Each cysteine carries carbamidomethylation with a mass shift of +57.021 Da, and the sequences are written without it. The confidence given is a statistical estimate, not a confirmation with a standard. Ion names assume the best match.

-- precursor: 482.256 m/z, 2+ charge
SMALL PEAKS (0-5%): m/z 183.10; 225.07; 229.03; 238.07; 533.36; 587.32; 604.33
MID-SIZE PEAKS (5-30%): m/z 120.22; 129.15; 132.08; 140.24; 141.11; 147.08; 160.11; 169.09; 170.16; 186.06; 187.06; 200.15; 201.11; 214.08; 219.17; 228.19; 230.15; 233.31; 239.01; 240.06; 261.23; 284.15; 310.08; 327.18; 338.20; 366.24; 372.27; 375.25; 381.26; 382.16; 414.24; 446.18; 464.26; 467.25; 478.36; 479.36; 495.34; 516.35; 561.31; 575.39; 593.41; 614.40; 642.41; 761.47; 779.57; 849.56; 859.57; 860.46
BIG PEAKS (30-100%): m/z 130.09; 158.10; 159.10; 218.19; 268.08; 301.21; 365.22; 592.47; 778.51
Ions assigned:
y1	147.08
y2	218.19
y3	365.22
y4	478.36
y5	592.47
y6	778.51
y7	849.56
b2	186.06
b3	372.27
y1-H2O	129.15
y1-NH3	130.09
y2-H2O	200.15
y5-NH3	575.39
y6-NH3	761.47
b2-NH3	169.09
a2	158.10
imm(F)	120.22
y3 isotope	366.24
y4 isotope	479.36
y5 isotope	593.41
y6 isotope	779.57
Peptide: NAWNLFAK
How sure: secure, 99%
Mods: none
Calculated monoisotopic mass: 962.4974 Da
Matched intensity: 48%
Bonds covered: 7 of 7
Neutral mass: 962.497 Da
Residues the ladder does not order: none

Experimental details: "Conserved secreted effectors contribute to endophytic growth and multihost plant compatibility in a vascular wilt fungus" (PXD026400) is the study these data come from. The biological material was derived from Fusarium oxysporum f. sp. lycopersici 4287. The study looks for fungal effectors (Early Root Compatibility effectors) that Fusarium oxysporum secretes during early growth on host and non-host plant roots. Secreted proteins were profiled by LC-MS/MS from apoplastic fluid of infected tomato roots or from fungal culture filtrate. Only one run, likely a culture filtrate sample, is included here. The sample: strain: 4287; extract: secreted proteins, 3 kDa cutoff concentrate, in-gel trypsin digest. Peptides were produced with trypsin as the protease. Recorded on LTQ Orbitrap Elite. Fragments were measured at unit resolution, so match them within 0.5 m/z.